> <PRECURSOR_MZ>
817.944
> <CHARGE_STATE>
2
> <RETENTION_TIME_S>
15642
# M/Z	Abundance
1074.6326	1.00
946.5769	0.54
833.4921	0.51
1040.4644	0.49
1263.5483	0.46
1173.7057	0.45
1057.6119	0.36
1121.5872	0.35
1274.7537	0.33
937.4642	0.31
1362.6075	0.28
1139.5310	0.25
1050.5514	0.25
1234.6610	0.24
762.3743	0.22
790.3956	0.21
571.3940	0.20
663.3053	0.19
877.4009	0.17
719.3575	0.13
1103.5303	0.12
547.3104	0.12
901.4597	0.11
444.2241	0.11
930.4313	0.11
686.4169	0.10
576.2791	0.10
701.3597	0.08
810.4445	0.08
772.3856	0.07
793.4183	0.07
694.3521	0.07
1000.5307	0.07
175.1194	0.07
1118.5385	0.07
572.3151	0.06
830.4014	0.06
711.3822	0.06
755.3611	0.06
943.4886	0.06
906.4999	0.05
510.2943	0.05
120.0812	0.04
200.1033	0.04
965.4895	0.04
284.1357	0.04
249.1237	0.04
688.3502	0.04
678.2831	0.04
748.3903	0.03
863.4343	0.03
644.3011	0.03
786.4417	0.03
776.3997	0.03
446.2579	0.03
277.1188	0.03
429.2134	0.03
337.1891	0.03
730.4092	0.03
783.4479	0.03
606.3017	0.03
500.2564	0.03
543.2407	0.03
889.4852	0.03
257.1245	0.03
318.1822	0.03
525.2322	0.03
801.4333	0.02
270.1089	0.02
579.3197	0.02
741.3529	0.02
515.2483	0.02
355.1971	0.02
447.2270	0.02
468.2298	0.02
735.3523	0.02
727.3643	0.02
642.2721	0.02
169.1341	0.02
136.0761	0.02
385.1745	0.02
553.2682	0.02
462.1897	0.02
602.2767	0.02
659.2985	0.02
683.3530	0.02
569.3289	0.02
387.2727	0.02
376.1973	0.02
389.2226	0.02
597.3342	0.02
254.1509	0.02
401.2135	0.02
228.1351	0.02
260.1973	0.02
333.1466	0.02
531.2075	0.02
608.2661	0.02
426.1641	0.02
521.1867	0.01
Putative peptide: SSGETVQIFDALLVR
Match probability: 0.99
Mods: none | Backbone bonds with an ion: 9 of 14 | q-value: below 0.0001 | From protein: Ribosomal RNA-processing protein 44 (BN1205_073440, V4YVE3) | Protein positions: 1109-1123 | Protein's organism: Toxoplasma gondii | Observed mass: 1633.873 Da | Stretches of unproven order: S1-E4, A11-L12, L13-V14
Fragment assignments: 175.12: y1, 387.27: y3, 571.39: y5, 686.42: y6, 833.49: y7, 946.58: y8, 1074.63: y9, 1173.71: y10, 1274.75: y11, 462.19: b5, 1057.61: y9-17, 543.24: b6-18, 389.22: internal QIF, 447.23: internal IFDA, 120.08: F immonium

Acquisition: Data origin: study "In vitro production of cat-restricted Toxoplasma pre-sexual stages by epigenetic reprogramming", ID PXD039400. Organisms in this study: Homo sapiens and Toxoplasma gondii RH. Sample conditions: strain: RH AP2XII-1 mAID / AP2XI-2 mAID; material: infected human foreskin fibroblast cells; genotype: AP2XII-1 and AP2XI-2 conditional double knockdown (auxin-inducible degron); treatment: indole-3-acetic acid (AP2 depletion); time: 48 h; medium: DMEM with 10% fetal bovine serum. Enzymatic digestion was performed using trypsin. MS instrument: Q Exactive HF.